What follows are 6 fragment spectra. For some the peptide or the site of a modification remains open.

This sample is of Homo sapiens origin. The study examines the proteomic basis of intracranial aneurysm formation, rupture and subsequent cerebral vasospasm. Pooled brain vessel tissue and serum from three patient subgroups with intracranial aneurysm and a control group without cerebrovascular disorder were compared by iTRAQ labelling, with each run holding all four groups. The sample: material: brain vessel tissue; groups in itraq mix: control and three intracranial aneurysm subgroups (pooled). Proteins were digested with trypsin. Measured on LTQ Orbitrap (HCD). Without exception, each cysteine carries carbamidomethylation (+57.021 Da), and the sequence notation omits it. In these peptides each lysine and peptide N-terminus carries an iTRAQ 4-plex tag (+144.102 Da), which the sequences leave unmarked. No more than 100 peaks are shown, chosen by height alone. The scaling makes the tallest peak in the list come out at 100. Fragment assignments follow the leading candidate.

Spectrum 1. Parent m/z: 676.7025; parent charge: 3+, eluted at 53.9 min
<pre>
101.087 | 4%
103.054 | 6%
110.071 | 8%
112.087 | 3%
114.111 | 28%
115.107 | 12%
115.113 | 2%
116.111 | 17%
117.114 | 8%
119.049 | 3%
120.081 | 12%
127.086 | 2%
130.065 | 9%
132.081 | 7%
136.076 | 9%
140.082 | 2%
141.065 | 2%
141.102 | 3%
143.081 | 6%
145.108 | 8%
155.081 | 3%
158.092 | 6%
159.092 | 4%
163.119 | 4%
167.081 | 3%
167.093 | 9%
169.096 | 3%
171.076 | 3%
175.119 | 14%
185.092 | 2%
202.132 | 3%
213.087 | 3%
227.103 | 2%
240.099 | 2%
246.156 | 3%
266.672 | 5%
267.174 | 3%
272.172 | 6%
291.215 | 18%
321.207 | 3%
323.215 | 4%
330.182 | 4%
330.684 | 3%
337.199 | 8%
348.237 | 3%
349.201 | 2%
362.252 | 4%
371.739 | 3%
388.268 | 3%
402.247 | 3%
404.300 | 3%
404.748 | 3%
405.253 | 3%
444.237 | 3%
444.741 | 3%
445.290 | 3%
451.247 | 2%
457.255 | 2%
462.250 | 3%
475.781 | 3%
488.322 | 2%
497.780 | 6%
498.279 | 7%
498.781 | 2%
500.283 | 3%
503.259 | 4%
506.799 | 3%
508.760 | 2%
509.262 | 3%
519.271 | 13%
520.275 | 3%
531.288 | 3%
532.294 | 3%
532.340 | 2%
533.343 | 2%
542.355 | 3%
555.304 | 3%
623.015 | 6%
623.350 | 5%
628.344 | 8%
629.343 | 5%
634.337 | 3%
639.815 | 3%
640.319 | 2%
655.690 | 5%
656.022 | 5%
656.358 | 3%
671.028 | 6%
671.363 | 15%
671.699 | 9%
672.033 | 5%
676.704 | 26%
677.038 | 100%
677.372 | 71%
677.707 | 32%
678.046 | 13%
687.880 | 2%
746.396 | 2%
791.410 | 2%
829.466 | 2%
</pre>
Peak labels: 175.119 [y1] | 503.259 [y4] | 330.182 [y5^2] | 444.237 [y7^2] | 508.760 [y8^2] | 542.355 [b3] | 506.799 [b7^2] | 158.092 [y1-17] | 498.279 [b7-17^2] | 671.028 [precursor-17^3] | 676.704 [precursor^3] | 112.087 [imm(R-17)] | 145.108 [intact tag] | 114.111 [reporter] | 115.107 [reporter] | 115.113 [reporter] | 116.111 [reporter] | 117.114 [reporter] | 330.684 [y5^2 iso1] | 444.741 [y7^2 iso1] | 498.781 [b7-17^2 iso1] | 509.262 [y8^2 iso1]
Possible identities:
  RIQLVEEELDRAQER - likely

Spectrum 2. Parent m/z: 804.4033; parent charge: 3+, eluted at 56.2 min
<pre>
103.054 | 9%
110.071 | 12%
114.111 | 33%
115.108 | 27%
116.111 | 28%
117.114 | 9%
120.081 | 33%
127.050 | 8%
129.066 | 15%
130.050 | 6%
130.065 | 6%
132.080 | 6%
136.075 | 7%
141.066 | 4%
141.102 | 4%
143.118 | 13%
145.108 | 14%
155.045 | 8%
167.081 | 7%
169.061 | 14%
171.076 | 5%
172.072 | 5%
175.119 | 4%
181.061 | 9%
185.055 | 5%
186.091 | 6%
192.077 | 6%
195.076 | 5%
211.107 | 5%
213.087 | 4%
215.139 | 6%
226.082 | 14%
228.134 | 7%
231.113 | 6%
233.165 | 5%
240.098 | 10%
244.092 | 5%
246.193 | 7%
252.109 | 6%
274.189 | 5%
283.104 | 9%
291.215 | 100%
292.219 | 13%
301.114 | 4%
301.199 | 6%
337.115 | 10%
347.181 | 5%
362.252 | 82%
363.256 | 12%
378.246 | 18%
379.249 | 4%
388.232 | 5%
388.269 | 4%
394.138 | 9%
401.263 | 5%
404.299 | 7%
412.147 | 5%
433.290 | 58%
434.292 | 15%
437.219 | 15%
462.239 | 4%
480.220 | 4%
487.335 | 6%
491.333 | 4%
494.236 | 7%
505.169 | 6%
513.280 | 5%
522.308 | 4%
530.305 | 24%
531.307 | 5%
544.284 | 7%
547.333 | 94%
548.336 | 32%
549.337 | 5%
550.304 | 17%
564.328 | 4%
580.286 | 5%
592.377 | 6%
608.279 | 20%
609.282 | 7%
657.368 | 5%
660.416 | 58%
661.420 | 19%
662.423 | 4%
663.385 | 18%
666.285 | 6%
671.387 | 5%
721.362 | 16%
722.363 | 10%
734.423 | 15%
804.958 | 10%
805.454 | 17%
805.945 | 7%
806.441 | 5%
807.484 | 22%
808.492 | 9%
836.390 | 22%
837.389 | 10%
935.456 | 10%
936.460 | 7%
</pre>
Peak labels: no assignments
Possible identities: no confident match

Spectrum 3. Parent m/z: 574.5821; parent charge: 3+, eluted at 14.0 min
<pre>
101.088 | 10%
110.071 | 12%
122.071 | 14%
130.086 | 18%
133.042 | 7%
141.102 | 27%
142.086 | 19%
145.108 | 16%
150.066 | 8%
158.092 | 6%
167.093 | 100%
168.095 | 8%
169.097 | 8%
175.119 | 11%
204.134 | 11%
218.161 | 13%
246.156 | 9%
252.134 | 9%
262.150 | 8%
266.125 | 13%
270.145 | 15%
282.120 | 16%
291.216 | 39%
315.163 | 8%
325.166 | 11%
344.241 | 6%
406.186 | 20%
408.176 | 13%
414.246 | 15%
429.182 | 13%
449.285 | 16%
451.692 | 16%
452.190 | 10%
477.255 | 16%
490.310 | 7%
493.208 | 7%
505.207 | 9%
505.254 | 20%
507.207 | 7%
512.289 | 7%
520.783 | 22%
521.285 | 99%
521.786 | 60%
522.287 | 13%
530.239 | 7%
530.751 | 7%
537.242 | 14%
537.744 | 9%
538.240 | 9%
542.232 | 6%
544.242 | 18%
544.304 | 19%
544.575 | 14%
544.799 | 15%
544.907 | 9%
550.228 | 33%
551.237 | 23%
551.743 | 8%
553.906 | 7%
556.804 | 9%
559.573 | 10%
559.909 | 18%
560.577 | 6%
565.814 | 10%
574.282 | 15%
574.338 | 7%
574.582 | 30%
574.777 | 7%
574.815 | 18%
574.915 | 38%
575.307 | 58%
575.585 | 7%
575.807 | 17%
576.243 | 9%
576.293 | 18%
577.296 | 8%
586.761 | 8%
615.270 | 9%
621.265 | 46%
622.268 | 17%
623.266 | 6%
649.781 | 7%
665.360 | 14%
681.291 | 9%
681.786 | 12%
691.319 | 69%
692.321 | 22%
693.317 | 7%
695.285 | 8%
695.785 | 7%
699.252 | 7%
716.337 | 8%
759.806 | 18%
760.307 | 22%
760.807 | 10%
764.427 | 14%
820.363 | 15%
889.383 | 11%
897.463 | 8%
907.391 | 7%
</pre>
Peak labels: no assignments
Possible identities: no peptide assigned

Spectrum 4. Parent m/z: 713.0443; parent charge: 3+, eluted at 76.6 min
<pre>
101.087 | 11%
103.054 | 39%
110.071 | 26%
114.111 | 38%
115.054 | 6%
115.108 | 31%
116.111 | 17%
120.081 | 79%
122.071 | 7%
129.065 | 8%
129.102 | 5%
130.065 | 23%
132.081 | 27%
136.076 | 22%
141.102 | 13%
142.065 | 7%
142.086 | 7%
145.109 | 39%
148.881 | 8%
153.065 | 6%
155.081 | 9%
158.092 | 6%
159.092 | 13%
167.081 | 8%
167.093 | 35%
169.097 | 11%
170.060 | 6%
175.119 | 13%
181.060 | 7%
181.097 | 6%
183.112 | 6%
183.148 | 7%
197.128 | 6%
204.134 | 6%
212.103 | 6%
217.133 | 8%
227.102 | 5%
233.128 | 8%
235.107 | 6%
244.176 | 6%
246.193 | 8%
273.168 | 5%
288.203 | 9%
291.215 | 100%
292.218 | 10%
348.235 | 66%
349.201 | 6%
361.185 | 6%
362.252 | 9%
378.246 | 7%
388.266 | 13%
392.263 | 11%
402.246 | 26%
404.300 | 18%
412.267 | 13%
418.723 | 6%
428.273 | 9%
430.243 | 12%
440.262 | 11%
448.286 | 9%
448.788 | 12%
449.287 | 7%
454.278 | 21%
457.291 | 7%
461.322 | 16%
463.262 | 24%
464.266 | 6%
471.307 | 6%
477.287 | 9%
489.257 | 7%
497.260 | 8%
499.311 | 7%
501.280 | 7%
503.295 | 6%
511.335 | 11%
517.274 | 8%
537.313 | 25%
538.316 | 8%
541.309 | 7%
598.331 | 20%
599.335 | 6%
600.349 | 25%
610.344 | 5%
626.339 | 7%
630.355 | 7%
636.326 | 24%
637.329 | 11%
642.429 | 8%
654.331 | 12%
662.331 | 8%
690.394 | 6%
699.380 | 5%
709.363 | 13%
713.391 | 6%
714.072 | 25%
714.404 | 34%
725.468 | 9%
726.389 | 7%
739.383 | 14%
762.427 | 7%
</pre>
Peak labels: no assignments
Possible identities: no confident match

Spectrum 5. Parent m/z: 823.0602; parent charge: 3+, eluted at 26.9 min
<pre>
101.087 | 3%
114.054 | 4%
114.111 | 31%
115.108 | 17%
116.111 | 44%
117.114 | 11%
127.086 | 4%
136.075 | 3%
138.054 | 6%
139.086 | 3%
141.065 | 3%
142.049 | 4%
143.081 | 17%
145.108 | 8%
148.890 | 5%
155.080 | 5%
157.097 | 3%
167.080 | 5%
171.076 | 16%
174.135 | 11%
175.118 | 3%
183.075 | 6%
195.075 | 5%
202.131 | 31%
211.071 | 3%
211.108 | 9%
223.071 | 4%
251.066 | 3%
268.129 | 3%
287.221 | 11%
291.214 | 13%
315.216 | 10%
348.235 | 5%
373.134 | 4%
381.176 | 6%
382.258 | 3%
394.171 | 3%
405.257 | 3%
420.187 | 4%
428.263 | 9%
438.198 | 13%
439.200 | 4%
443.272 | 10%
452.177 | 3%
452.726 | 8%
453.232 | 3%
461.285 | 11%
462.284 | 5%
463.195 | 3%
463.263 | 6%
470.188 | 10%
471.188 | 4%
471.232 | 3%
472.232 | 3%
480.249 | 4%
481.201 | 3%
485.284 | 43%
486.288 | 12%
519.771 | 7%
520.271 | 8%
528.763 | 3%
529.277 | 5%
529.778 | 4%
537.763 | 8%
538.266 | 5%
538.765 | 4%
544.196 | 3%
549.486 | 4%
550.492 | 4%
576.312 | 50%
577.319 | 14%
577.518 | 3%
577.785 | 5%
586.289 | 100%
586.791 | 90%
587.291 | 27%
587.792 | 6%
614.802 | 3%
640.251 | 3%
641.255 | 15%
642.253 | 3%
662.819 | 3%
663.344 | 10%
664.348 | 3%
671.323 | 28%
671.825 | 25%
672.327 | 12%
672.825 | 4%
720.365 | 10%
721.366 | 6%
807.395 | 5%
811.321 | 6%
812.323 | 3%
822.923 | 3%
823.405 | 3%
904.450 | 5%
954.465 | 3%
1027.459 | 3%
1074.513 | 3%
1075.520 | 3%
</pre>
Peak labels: no assignments
Possible identities: unknown

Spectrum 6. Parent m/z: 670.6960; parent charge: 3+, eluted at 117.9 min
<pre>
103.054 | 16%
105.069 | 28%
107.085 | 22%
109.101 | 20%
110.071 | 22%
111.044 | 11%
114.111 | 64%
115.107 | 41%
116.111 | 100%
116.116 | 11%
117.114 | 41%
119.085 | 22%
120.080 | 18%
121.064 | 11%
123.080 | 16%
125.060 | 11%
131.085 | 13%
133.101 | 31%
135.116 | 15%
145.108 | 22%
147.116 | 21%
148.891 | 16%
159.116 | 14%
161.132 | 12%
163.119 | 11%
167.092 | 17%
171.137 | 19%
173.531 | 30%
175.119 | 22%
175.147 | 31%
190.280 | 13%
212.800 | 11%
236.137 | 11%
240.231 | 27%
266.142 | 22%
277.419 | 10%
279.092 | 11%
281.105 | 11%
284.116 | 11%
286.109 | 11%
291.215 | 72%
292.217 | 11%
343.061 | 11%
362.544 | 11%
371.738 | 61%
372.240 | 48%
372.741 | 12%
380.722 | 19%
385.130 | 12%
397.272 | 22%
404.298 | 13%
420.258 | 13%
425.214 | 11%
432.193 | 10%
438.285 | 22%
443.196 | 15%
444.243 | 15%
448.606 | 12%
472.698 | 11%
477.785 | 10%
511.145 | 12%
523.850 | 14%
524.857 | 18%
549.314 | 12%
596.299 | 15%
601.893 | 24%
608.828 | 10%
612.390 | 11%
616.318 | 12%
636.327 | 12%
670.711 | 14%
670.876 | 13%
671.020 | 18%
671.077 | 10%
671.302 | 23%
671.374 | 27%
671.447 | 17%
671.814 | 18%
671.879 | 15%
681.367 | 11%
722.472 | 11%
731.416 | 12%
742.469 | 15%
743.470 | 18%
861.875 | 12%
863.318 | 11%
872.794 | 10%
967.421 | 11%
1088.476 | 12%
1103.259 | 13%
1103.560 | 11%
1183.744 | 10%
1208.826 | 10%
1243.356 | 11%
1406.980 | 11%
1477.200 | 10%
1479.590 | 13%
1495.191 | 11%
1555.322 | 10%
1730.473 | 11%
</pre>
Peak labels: no assignments
Possible identities: not identified